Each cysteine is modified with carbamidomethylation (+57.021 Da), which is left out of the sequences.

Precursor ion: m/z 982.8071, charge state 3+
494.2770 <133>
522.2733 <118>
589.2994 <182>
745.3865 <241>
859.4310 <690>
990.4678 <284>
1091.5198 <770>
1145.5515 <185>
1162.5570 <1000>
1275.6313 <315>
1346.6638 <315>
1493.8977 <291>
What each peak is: 589.2994 is y5, 745.3865 is y7 +GV, 859.4310 is y8 +N, 990.4678 is y9 +M, 1091.5198 is y10 +T, 1162.5570 is y11 +A, 1275.6313 is y12 +L, 522.2733 is b5, 494.2770 is a5
Sequences that fit:
1) GFGFISFESAENVQSALATMNGVEVEGR: fairly confident
Modified residues: none
Formula: C128H196N34O44S
Monoisotopic mass: 2945.3865 Da
Precursor mass error: +4.4 ppm
Explained intensity: 83%
Backbone bonds with an ion: 8 of 27
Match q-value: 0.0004

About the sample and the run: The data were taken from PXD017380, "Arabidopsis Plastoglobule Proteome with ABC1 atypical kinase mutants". Organism(s): Arabidopsis thaliana. Conditions of this sample: strain: Col-0; time: 2.5 weeks growth; medium: soil, 16 hour photoperiod. The sample was digested using trypsin. Run on Q Exactive.